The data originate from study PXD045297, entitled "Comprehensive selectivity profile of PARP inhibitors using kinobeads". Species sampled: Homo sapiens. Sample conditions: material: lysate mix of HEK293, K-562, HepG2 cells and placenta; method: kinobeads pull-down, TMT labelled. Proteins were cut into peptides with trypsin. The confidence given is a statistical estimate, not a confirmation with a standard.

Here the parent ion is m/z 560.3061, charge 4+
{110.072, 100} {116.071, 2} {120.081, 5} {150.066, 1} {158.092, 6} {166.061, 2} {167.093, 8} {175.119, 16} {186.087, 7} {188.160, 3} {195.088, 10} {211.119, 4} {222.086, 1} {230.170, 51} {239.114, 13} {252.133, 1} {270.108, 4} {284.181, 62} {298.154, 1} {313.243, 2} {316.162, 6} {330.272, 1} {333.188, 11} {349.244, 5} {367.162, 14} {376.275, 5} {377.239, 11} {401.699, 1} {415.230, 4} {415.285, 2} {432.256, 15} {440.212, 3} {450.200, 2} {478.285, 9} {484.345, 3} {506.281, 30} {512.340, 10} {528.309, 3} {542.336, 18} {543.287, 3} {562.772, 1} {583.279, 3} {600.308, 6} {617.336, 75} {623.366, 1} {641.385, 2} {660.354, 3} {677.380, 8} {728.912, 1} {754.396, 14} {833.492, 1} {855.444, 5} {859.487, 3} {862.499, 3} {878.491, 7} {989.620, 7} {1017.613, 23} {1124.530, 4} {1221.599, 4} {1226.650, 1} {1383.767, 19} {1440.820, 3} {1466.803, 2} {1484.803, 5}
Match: [+229.1629]-FEPGK[+229.1629]PPGDTHGQVGTR, confident, 99%
Calculated monoisotopic mass: 2237.1959 Da | Mass error: -0.3 ppm | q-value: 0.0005 | Species: Homo sapiens | Neutral mass: 2237.195 Da | Residues whose order the peaks leave open: P3-G4, P7-D9, G12-Q13, G15-T16
Labelled peaks:
immonium H 110.072
immonium F 120.081
y1-17 158.092
int(HG-28) 167.093
y1 175.119
int(GQ) 186.087
int(HG) 195.088
int(TH-28) 211.119
cleaved tag 230.170
int(TH) 239.114
y7^3 252.133
int(PGD) 270.108
y3-17 316.162
y3 333.188
a1 349.244
int(PPGD) 367.162
b1 377.239
y4-17 415.230
int(GK[+229.1629]) 415.285
y4 432.256
a2 478.285
b2 506.281
int(PGK[+229.1629]) 512.340
y5-17 543.287
y11^2 562.772
y6-17 600.308
y6 617.336
int(EPGK[+229.1629]) 641.385
b4 660.354
y7 754.396
y8 855.444
a5 989.620
b5 1017.613
y12 1221.599
b9 1383.767
b10-18 1466.803
b10 1484.803